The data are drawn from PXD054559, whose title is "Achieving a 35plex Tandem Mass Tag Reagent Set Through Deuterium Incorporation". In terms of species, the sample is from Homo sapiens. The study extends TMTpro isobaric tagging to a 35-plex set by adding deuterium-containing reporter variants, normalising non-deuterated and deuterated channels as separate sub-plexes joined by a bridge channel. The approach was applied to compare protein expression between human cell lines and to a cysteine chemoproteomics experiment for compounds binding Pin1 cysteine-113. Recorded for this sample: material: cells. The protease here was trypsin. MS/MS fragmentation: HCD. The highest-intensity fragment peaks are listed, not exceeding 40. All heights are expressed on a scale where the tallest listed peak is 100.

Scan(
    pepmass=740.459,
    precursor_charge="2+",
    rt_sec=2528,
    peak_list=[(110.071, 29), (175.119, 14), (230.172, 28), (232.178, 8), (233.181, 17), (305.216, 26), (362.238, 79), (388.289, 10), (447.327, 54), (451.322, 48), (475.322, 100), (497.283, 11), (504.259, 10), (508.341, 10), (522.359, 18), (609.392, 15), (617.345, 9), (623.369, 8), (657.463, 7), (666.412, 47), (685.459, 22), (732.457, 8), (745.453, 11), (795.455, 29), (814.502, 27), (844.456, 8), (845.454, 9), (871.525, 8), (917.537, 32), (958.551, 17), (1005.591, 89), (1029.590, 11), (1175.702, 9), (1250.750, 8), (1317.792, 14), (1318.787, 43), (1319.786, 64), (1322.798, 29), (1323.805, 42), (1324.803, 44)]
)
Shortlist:
#1 [+304.2071]-GLPLEGSAK[+304.2071], probability 99%
Modifications: a TMTpro tag on the N-terminus and a TMTpro tag on K9
Elemental formula: C54[13C]14H116N12[15N]4O19
Intensity explained: 56%
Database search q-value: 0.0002
Protein's organism: Homo sapiens
Stretches of unproven order: P3-L4
Interpreted peaks: whole tag at 305.216, b(1) at 362.238, a(2) at 447.327, y(1) at 451.322, b(2) at 475.322, y(2) at 522.359, y(3) at 609.392, a(4) at 657.463, y(4) at 666.412, b(4) at 685.459, y(5) at 795.455, b(5) at 814.502, b(6) at 871.525, b(7) at 958.551, y(7) at 1005.591, b(8) at 1029.590